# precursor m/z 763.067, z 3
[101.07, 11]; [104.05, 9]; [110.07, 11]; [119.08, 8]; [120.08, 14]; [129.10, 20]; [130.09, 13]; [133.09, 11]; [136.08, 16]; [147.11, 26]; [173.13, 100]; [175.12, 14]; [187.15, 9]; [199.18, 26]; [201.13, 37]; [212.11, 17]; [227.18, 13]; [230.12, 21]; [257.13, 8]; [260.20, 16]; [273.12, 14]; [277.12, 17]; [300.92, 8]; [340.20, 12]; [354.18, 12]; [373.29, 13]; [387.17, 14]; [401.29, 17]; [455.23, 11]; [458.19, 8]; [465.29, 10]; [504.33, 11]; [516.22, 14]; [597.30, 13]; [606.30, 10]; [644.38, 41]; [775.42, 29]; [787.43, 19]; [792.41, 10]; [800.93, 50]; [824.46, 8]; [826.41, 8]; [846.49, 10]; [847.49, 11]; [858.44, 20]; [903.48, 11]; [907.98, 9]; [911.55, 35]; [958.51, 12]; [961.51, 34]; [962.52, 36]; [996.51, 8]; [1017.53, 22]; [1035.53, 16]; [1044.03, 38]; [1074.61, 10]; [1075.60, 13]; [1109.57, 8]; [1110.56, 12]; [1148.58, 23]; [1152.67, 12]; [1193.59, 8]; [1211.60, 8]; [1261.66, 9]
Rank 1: SIGNTVDPNKIMNQMGADILR
Match confidence: high, 99%
Other contenders: none close
Mods: none | Formula: C95H163N29O32S2 | Calculated monoisotopic mass: 2286.1460 Da | From protein: Isoleucine--tRNA ligase (ileS, A0A1D2JR27) | Protein positions: 597-617 | Protein's organism: Brochothrix thermosphacta | Order taken from the database: S1-I2, G3-N4, P8-K10, G16-D18
Matched peaks:
- 175.12: y_1
- 401.29: y_3
- 644.38: y_6
- 775.42: y_7
- 903.48: y_8
- 1017.53: y_9
- 1148.58: y_10
- 1261.66: y_11
- 800.93: y_14++
- 858.44: y_15++
- 907.98: y_16++
- 958.51: y_17++
- 1044.03: y_19++
- 201.13: b_2
- 792.41: y_14-NH3++
- 1035.53: y_19-NH3++
- 354.18: b_4-H2O
- 455.23: b_5-H2O
- 173.13: a_2
- 199.18: int IL-CO
- 212.11: int PN
- 227.18: int IL
- 273.12: int GNT
- 340.20: int PNK
- 101.07: immonium Q
- 104.05: immonium M

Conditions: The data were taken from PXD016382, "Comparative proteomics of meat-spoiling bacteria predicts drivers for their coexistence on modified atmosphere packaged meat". Sample details: material: bacterial cells; medium: meat simulation medium; time: exponential growth phase. Digested with trypsin. Precursors were fragmented using HCD; instrument: Q Exactive HF-X.